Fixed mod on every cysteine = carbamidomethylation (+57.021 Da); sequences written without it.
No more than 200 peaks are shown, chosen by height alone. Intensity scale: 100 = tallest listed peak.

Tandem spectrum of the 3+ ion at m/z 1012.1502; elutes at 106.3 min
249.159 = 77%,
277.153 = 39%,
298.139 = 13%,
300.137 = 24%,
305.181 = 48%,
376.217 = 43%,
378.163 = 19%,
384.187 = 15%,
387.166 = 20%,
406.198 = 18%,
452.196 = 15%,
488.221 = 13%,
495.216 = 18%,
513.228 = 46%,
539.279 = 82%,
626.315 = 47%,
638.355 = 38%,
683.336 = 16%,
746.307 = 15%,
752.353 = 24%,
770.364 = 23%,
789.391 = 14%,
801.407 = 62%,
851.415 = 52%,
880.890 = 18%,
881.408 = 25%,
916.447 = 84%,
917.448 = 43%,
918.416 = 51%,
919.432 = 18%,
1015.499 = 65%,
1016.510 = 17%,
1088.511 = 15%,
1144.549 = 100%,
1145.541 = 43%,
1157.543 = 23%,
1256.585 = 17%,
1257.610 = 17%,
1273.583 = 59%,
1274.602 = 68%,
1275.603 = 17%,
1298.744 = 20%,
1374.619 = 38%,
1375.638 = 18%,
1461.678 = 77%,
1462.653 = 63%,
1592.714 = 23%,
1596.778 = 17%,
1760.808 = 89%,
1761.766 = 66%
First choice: IYEPASGAELGSVPAMSTEEVDYVYASAK
Probability: 0.99
Elemental formula: C134H204N30O48S
Calculated mass: 3033.4165 Da
Error: +4.0 ppm
Share of listed intensity explained: 74%
Backbone bonds with an ion: 18 of 28
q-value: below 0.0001
Protein match: NADP-dependent glyceraldehyde-3-phosphate dehydrogenase (gapN, Q59931)
Location: 22-50
Protein's organism: Streptococcus mutans
Precursor neutral mass: 3033.429 Da
Residues the ladder does not order: I1-Y2, P4-A8, L10-G11, S12-V13, P14-A15, S27-K29
Labelled peaks: 249.16 (a2+), 277.15 (b2+), 298.14 (internal EPA), 300.14 (internal PAM), 305.18 (y3+), 376.22 (y4+), 378.16 (internal VDY), 384.19 (internal PASGA), 387.17 (internal PAMS), 406.20 (b3+), 513.23 (internal PASGAE), 539.28 (y5+), 638.36 (y6+), 789.39 (b8+), 801.41 (y7+), 880.89 (y16++), 916.45 (y8+), 917.45 (y8+ iso1), 918.42 (b9+), 1015.50 (y9+), 1016.51 (y9+ iso1), 1088.51 (b11+), 1144.55 (y10+), 1157.54 (b12-H2O+), 1256.59 (y11-NH3+), 1257.61 (y25-H2O++), 1273.58 (y11+), 1274.60 (b13+), 1275.60 (b13+ iso1), 1374.62 (y12+), 1461.68 (y13+), 1592.71 (y14+), 1760.81 (y16+)

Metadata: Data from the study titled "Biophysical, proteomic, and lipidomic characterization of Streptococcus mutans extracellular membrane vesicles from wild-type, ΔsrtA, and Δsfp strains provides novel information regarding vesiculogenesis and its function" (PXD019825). Sample origin: Streptococcus mutans serotype C. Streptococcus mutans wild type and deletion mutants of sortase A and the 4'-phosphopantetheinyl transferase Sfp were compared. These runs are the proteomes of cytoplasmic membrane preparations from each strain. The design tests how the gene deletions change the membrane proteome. Sample details: material: cytoplasmic membrane; medium: Terleckyj defined medium; genotype: srtA deletion. Proteolysis: trypsin. Measured on Q Exactive HF.